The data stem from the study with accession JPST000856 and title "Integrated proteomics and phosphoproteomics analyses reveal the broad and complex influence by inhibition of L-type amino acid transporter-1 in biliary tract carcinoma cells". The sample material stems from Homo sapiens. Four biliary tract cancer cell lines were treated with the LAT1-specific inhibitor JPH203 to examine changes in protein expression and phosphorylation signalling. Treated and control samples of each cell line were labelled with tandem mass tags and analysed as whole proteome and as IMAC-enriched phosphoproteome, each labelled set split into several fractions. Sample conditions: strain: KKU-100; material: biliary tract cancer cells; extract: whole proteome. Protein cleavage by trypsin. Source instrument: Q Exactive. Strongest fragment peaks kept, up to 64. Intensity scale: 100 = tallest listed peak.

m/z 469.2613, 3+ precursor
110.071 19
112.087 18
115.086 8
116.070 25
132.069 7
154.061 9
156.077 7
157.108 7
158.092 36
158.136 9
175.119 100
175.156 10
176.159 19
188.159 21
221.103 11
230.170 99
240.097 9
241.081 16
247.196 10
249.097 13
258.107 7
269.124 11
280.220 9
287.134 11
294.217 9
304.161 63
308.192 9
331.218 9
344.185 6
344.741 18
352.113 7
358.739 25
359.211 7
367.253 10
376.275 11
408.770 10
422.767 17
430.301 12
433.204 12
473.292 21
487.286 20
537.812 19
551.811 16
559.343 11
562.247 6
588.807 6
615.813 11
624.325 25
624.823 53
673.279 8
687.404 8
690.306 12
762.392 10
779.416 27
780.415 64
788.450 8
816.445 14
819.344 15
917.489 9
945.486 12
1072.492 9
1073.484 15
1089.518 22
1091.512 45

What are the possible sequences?
(tmt)-K(tmt)EQEEER (prob. 99%)

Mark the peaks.
y1 175.12, whole tag 230.17, y2 304.16, y1-NH3 158.09, b2++ 358.74, b4++ 487.29, imm R-NH3 112.09, b3++ 422.77, b5++ 551.81, y6 819.34, y3 433.20, y5 690.31, y2-NH3 287.13, b1++ 294.22, y5-NH3 673.28, y1-H2O 157.11, y4 562.25

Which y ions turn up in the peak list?
y1, y2, y3, y4, y5 and y6.

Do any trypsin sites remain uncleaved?
The number of missed sites is 1: after K1.